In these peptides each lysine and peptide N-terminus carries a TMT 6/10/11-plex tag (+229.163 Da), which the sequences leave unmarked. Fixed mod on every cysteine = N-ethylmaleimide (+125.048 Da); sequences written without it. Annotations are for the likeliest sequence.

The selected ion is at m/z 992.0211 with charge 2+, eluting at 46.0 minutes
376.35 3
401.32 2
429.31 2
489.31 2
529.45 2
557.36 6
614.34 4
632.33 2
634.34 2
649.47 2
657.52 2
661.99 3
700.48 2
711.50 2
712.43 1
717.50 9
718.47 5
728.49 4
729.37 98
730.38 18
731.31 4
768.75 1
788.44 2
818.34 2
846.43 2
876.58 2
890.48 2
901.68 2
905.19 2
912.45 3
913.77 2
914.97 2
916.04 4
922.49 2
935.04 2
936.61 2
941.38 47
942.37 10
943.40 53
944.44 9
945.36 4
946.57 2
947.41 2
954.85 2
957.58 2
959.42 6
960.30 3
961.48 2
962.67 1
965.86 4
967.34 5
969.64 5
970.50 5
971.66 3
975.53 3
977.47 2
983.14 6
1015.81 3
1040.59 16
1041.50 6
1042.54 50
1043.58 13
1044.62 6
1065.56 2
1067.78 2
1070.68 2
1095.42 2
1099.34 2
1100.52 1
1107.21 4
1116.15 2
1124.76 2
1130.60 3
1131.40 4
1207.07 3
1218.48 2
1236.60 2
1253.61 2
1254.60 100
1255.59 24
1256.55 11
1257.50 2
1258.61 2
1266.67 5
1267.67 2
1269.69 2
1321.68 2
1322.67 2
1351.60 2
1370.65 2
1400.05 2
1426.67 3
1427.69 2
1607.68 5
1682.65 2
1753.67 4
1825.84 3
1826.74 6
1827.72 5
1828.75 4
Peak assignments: 376.35 y1, 429.31 b3, 529.45 a4, 557.36 b4, 614.34 b5, 711.50 b6-H2O, 717.50 y3, 718.47 y3 iso1, 729.37 b6, 730.38 b6 iso1, 941.38 b8, 942.37 b8 iso1, 943.40 y5, 944.44 y5 iso1, 983.14 p-H2O++, 1040.59 b9, 1041.50 b9 iso1, 1042.54 y6, 1043.58 y6 iso1, 1236.60 y8-H2O, 1254.60 y8, 1255.59 y8 iso1, 1266.67 b11, 1267.67 b11 iso1, 1426.67 y10, 1427.69 y10 iso1
Rank 1: AGAQGDPDVPECLK, near certain, 99%
PTMs: only the fixed ones
Theoretical neutral mass: 1982.0185 Da
Share of listed intensity explained: 71%
Backbone bonds with an ion: 8 of 13
From protein: E3 ubiquitin-protein ligase UBR4 (Ubr4, A2AN08)
Species: Mus musculus

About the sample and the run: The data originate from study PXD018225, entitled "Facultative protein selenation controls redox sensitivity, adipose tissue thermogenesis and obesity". The sample was obtained from Mus musculus. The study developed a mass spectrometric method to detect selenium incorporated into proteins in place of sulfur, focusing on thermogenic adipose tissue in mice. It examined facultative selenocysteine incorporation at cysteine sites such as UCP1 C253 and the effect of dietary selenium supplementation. Digestion protease: trypsin. Acquired on LTQ Orbitrap Velos with CID. MS2 resolution: low (0.5 m/z tolerance).